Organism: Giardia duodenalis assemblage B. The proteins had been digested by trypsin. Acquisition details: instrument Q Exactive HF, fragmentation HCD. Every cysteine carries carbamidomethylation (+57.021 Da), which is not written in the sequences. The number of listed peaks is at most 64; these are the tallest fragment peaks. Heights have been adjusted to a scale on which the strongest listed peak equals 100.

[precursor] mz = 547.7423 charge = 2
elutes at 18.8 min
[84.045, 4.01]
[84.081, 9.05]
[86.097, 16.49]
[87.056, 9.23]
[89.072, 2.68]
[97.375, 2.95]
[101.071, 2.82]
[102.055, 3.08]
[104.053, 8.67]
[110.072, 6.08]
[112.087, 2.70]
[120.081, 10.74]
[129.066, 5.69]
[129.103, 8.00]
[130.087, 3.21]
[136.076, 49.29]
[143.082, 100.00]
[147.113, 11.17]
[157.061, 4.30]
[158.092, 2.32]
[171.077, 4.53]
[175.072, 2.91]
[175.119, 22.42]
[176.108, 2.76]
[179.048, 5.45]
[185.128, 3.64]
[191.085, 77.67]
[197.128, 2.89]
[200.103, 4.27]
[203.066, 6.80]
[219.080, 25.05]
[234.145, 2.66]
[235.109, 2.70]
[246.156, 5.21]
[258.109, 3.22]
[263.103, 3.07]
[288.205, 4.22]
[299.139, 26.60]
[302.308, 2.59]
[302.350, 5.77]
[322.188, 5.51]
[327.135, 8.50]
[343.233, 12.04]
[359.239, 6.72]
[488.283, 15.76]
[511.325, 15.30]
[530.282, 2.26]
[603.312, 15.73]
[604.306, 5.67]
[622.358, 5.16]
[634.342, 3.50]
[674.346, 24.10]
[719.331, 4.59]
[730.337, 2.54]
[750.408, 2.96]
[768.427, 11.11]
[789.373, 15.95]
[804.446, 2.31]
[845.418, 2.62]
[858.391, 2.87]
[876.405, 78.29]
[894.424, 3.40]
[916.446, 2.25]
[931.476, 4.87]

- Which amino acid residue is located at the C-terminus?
  Arginine, written R.

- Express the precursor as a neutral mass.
  1093.470 Da, calculated as (m/z − 1.00728) × 2.

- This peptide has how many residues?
  The peptide is 10 residues long.

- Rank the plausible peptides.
    SMSDADEIAR, 99%

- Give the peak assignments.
  876.405 y8 | 191.085 a2 | 219.080 b2 | 674.346 y6 | 175.119 y1 | 86.097 L/I immonium | 789.373 y7 | 488.283 y4 | 603.312 y5 | 104.053 M immonium | 203.066 SD internal | 359.239 y3 | 246.156 y2 | 84.045 E-H2O immonium | 185.128 IA internal | 102.055 E immonium | 175.072 SD-CO internal | 858.391 y8-H2O | 112.087 R-NH3 immonium | 158.092 y1-NH3

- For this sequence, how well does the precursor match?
  Using the theoretical m/z of 547.7428, one obtains an error of -0.9 ppm.

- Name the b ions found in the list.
  b2.

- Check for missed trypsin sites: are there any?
  Missed cleavages: none.

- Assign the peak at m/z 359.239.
  Ion y3 is the peak at m/z 359.239: the last 3 residues (IAR), charge 1+.